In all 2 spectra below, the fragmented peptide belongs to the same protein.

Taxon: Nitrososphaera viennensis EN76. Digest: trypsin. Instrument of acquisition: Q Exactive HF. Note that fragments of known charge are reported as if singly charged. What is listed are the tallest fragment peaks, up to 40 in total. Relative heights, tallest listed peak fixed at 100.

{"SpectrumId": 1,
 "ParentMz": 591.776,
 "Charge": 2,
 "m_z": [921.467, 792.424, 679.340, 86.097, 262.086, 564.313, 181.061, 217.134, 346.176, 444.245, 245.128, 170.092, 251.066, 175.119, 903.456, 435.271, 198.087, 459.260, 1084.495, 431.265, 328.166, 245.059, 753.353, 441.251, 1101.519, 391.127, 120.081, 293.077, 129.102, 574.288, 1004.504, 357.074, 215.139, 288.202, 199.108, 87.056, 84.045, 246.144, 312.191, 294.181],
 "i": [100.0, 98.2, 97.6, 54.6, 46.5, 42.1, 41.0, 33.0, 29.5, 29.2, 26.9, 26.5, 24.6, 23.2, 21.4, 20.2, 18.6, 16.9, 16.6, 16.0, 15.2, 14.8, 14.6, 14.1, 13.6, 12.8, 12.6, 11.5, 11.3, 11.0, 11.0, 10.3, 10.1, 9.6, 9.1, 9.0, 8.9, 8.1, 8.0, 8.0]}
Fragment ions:
y1 +R: 175.12
y2 +L: 288.20
y3 +F: 435.27
y4 +E: 564.31
y5 +D: 679.34
y6 +I: 792.42
y7 +E: 921.47
b2 +NM[+15.9949]: 262.09
b3 +E: 391.13
y7-H2O: 903.46
y8-CH4SO: 1004.50
b2-CH4SO: 198.09
b2-NH3: 245.06
a1: 87.06
immonium E-H2O: 84.05
immonium L/I: 86.10
immonium F: 120.08
Proposed sequence: NM[+15.9949]EIDEFLR (0.99)

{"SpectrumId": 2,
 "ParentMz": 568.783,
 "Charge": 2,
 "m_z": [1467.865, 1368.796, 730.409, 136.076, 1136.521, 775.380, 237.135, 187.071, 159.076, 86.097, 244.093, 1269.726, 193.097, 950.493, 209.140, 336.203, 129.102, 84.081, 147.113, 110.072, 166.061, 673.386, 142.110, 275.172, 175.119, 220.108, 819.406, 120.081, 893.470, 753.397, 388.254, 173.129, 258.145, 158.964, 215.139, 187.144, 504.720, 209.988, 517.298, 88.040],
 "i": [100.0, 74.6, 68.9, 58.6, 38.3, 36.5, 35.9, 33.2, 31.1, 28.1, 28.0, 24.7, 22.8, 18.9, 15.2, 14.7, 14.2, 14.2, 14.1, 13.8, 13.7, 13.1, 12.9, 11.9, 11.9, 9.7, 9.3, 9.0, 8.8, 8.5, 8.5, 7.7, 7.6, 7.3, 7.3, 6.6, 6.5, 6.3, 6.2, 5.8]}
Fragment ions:
y1 +K: 147.11
y2 +Q: 275.17
y3 +I: 388.25
y4 +E: 517.30
y6 +GV: 673.39
y7 +G: 730.41
y8 +Y: 893.47
y9 +G: 950.49
b2 +DA: 187.07
b3 +G: 244.09
y1-H2O: 129.10
y2-NH3: 258.15
a1: 88.04
a2: 159.08
immonium K-NH3: 84.08
immonium L/I: 86.10
immonium Y: 136.08
Proposed sequence: DAGYGGVEIQK (0.99)

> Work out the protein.
Small ribosomal subunit protein uS3 (rps3p, A0A060HGH8).

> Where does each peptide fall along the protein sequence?
NMEIDEFLR (14-22), DAGYGGVEIQK (27-37).

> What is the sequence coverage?
20 of the 232 residues, or 9%.